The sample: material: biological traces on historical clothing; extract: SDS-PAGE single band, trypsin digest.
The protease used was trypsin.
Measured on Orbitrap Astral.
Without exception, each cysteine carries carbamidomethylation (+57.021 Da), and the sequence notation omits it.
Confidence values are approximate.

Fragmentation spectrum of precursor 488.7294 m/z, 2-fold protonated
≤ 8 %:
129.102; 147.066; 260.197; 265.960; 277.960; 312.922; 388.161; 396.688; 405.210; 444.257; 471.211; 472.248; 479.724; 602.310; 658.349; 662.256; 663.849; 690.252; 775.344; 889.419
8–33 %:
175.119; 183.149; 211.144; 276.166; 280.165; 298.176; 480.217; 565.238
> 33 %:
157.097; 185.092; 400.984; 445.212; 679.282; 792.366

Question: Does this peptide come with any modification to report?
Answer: No, nothing to report.

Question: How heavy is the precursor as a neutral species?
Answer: 975.444 Da; that is (m/z − 1.00728) times 2.

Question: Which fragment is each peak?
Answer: a2 at 157.10; y1 at 175.12; internal-PI-CO at 183.15; b2 at 185.09; internal-PI at 211.14; y2 at 276.17; b3-H2O at 280.17; b3 at 298.18; internal-INC at 388.16; y6++ at 396.69; y3 at 405.21; y7++ at 445.21; p-H2O++ at 479.72; p-NH3++ at 480.22; y4 at 565.24; y5-NH3 at 662.26; y5 at 679.28; y6-NH3 at 775.34; y6 at 792.37; y7 at 889.42

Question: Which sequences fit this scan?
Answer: SPINCETR (confidence 0.99)

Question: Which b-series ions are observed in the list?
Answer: b2 and b3.

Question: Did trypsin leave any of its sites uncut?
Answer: None were missed.

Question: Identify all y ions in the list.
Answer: y1, y2, y3, y4, y5, y6 and y7.